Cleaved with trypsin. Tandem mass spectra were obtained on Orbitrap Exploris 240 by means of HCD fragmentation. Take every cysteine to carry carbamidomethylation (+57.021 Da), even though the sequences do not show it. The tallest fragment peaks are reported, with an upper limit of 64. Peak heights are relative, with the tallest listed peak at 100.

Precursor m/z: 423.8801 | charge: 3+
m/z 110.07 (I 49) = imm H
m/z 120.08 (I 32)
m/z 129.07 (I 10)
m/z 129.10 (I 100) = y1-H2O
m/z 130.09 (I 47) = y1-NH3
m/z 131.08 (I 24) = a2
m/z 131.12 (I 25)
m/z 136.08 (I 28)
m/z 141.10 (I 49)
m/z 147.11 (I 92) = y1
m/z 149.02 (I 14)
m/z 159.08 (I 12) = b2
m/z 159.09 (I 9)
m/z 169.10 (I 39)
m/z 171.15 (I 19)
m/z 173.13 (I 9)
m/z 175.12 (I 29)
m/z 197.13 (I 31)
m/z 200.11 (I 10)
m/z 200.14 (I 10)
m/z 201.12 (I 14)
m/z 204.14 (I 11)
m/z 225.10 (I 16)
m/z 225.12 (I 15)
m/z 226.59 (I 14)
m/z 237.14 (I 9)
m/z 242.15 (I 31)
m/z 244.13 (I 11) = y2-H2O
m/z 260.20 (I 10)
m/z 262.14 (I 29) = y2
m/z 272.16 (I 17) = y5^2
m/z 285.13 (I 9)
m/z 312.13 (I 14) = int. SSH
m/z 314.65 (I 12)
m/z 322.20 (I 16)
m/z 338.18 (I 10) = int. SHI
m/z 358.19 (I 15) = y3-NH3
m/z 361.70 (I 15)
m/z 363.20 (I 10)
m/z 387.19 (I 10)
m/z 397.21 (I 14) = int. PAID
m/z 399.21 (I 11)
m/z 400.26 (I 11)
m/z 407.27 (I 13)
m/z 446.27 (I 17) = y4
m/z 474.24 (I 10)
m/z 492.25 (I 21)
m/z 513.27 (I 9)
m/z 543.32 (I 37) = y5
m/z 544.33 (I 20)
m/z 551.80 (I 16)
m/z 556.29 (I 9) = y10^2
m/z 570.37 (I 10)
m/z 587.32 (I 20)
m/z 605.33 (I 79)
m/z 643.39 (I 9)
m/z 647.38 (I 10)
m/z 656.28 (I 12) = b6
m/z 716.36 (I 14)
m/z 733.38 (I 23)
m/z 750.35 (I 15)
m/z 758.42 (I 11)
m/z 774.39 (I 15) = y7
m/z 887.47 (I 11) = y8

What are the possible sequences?
ASSHICAPAIDK
Chance of being right: 99%